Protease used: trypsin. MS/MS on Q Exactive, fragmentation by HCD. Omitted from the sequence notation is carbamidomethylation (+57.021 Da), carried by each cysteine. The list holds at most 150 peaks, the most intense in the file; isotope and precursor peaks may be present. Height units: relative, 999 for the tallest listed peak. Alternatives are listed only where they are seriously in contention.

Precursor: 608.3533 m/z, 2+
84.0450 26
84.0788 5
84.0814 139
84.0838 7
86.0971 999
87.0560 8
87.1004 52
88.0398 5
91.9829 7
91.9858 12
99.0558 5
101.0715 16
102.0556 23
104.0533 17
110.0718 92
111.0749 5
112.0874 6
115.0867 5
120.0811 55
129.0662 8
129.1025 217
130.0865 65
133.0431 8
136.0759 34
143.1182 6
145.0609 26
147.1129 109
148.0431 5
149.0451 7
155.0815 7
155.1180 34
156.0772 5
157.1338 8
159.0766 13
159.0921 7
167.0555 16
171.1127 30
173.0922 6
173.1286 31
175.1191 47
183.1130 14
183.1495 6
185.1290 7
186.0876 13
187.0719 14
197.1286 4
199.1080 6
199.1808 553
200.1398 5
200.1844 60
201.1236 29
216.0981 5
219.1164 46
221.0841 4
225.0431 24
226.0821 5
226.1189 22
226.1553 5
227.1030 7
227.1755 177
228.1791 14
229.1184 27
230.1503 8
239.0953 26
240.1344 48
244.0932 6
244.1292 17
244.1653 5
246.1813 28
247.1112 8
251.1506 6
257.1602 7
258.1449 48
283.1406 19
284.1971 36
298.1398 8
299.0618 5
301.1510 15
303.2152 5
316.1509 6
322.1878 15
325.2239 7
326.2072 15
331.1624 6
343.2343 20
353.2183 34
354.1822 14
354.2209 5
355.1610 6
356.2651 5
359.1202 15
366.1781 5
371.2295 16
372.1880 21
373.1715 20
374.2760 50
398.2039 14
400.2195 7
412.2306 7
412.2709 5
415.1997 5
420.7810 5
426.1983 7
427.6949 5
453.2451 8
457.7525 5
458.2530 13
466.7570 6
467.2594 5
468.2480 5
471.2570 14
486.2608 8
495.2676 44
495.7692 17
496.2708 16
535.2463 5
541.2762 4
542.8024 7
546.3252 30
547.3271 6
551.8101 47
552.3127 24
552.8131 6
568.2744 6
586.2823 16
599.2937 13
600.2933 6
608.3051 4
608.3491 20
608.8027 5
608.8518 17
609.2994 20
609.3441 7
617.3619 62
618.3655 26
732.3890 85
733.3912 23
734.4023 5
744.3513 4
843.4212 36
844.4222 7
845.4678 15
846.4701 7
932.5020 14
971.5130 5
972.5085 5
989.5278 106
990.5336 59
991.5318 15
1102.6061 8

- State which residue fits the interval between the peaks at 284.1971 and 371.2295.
  That is a gap of 87.0324, so it matches serine (S) (residue mass 87.0320).

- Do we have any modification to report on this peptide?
  No, none to report.

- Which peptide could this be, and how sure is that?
  ILGSIDAGDKVK, near certain, 99%

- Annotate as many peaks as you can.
  y1 147.11, y2 246.18, y3 374.28, y5 546.33, y6 617.36, y7 732.39, y8 845.47, y9 932.50, y9^2 466.76, y10 989.53, y10^2 495.27, y11 1102.61, y11^2 551.81, b2 227.18, b3 284.20, b4 371.23, y1-H2O 129.10, y1-NH3 130.09, y3-H2O 356.27, y9-H2O^2 457.75, y10-H2O 971.51, y10-H2O^2 486.26, y11-H2O^2 542.80, b4-H2O 353.22, a2 199.18, a4 343.23, precursor^2 608.35, internal-AG-CO 101.07, internal-AG 129.07, internal-LG-CO 143.12, internal-GS 145.06, internal-DA-CO 159.08, internal-LG 171.11, internal-SI-CO 173.13, internal-SI-H2O 183.11, internal-DA 187.07, internal-SI 201.12, internal-ID 229.12, internal-LGS-H2O 240.13, internal-DAG 244.09, internal-DK 244.13, internal-LGS 258.14, internal-SID-H2O 298.14, internal-GDK 301.15, internal-SID 316.15, internal-DAGD 359.12, internal-AGDK 372.19, internal-GSID 373.17, internal-GDKV 400.22, immonium K-NH3 84.08, immonium L/I 86.10, immonium D 88.04, immonium L/I M+1 87.10, a2 M+1 200.18, b2 M+1 228.18, b4-H2O M+1 354.22, y9^2 M+1 467.26, y10^2 M+1 495.77, y10^2 M+2 496.27, y5 M+1 547.33, y11^2 M+1 552.31, y11^2 M+2 552.81, precursor^2 M+1 608.85, y6 M+1 618.37, y7 M+1 733.39, y8 M+1 846.47, y10-H2O M+1 972.51, y10 M+1 990.53, y10 M+2 991.53

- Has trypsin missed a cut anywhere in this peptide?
  Missed sites: 1, after K10.

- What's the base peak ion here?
  Ion immonium L/I is the peak at m/z 86.0971: the immonium ion of leucine or isoleucine.